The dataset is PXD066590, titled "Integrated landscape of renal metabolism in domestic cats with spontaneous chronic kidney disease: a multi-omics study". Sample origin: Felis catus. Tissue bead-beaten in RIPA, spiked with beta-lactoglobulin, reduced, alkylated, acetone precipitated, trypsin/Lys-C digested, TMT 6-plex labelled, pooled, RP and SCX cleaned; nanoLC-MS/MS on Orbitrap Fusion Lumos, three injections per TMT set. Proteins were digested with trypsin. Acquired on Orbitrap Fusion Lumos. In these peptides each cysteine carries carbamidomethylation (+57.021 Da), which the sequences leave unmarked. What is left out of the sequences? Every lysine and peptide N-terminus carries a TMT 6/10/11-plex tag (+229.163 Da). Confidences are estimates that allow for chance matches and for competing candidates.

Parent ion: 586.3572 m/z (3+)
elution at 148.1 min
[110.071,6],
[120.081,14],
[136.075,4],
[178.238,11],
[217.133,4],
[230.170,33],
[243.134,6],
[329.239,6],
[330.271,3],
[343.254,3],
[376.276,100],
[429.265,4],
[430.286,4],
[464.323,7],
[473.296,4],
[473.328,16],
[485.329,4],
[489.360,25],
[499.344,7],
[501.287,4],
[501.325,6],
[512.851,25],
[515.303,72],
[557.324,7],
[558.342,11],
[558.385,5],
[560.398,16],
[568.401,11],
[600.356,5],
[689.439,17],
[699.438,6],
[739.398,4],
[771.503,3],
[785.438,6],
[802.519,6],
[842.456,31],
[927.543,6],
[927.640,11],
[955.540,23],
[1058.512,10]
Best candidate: AQQLDGLLEALK, 0.99
Molecular formula: C73[13C]8H139N17[15N]2O23
Share of listed intensity explained: 51%
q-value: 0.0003
Source protein: Laminin subunit beta 2 (LAMB2, A0ABI8ASV9)
Protein's organism: Felis catus
Observed mass: 1756.050 Da
Annotation: 376.276 = y(1), 230.170 = intact tag, 842.456 = b(6), 489.360 = y(2), 955.540 = b(7), 689.439 = y(4), 560.398 = y(3), 557.324 = b(3), 785.438 = b(5), 802.519 = y(5), 243.134 = int LE, 927.543 = a(7), 429.265 = b(2)